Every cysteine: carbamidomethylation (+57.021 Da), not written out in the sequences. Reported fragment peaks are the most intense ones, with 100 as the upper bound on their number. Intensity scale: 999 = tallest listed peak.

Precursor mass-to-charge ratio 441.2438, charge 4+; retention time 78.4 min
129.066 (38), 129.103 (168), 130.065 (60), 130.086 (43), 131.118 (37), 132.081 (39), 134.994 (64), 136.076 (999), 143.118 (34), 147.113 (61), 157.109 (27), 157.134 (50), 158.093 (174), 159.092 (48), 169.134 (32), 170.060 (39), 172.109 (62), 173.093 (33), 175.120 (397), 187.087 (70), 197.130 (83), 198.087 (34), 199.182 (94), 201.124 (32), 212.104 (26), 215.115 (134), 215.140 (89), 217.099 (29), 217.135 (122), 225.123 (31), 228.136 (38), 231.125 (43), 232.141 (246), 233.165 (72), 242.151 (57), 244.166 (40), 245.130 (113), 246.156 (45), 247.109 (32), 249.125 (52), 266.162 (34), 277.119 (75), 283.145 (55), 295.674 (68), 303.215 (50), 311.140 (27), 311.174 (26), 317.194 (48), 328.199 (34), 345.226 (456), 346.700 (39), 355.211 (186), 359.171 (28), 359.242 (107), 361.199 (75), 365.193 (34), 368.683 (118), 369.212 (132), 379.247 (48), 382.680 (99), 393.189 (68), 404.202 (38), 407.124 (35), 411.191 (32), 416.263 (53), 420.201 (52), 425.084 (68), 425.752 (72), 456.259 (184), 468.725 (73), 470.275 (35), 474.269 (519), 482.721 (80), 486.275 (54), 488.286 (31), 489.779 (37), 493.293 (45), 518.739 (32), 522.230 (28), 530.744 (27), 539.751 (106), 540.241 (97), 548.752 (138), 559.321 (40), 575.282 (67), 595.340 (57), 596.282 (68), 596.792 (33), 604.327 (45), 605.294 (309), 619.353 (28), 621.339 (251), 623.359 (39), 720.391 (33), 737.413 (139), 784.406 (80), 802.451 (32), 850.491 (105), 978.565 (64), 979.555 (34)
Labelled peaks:
- 136.08: immonium Y
- 157.11: y1-18
- 158.09: y1-17
- 175.12: y1
- 212.10: internal-NP
- 215.12: y2-17
- 217.14: internal-PF-28
- 228.14: internal-LN
- 232.14: y2
- 242.15: internal-IQ
- 245.13: internal-PF
- 249.13: internal-FE-28
- 266.16: b2
- 277.12: internal-FE
- 283.15: internal-YF-28
- 295.67: b5^2
- 311.14: internal-YF
- 311.17: y5^2
- 328.20: y3-17
- 345.23: y3
- 359.17: internal-NPF
- 365.19: internal-HLN
- 369.21: b6^2
- 379.25: b3
- 425.75: b7^2
- 456.26: y4-18
- 474.27: y4
- 486.28: internal-PFIQ
- 489.78: b8^2
- 493.29: b4
- 621.34: y5
- 720.39: b6-17
- 737.41: b6
- 784.41: y6
- 850.49: b7
- 978.57: b8
Ranking:
1. KHLNPFIQYFEIGR: 0.99
Mods: none | Error: +5.6 ppm | Bonds covered: 12 of 13 | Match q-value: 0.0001 | From protein: DNA-directed RNA polymerase subunit alpha (rpoA, Q1Q168) | Residues: 224-237 | Organism: Kuenenia stuttgartiensis | Neutral mass: 1760.946 Da | Order not fixed by the main ion series: K1-H2

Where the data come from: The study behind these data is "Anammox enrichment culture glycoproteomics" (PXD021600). Species listed for the study: Candidatus Kuenenia stuttgartensis and Candidatus Brocadia sapporoensis. Experimental condition: material: enrichment culture biomass. Enzyme used for proteolysis: trypsin. Setup: Q Exactive, HCD.